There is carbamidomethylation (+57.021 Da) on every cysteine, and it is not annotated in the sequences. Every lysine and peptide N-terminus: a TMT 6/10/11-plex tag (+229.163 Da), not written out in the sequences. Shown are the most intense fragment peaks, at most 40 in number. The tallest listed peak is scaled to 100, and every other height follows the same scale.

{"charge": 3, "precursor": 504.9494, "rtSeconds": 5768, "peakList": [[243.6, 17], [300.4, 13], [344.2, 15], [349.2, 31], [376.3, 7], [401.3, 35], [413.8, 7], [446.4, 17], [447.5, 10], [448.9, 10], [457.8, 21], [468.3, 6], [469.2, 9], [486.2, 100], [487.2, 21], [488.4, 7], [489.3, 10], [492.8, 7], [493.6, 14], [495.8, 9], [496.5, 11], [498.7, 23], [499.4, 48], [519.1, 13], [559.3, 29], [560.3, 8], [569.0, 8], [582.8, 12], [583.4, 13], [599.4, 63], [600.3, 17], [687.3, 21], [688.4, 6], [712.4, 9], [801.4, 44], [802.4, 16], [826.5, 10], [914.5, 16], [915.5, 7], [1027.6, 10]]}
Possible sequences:
#1 ESLQNLLHSSR: 99%
Formula: C61[13C]4H110N19[15N]O21
Precursor error: +0.3 ppm
Cleavages seen: 6 of 10
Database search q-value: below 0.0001
Protein's organism: Homo sapiens
Order not fixed by the main ion series: E1-L3, S9-R11
Fragment ions: 243.6 y4 2+, 300.4 y5 2+, 344.2 b4 2+, 349.2 y3, 401.3 b5 2+, 413.8 y7 2+, 448.9 b6-H2O 2+, 457.8 b6 2+, 468.3 y4-H2O, 486.2 y4, 487.2 y4 M+1, 559.3 b3, 560.3 b3 M+1, 569.0 y10-H2O 2+, 582.8 b8 2+, 599.4 y5, 600.3 y5 M+1, 687.3 b4, 688.4 b4 M+1, 712.4 y6, 801.4 b5, 802.4 b5 M+1, 826.5 y7, 914.5 b6, 915.5 b6 M+1, 1027.6 b7

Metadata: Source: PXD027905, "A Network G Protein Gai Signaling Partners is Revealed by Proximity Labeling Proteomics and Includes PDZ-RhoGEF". The sample comes from Homo sapiens. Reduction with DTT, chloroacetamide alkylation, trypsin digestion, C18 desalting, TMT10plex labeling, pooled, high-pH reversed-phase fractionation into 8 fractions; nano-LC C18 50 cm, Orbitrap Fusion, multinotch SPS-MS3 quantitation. The digesting enzyme was trypsin. The instrument was Orbitrap Fusion, and the fragmentation method was CID. The fragment scans are low resolution (about ±0.5 m/z).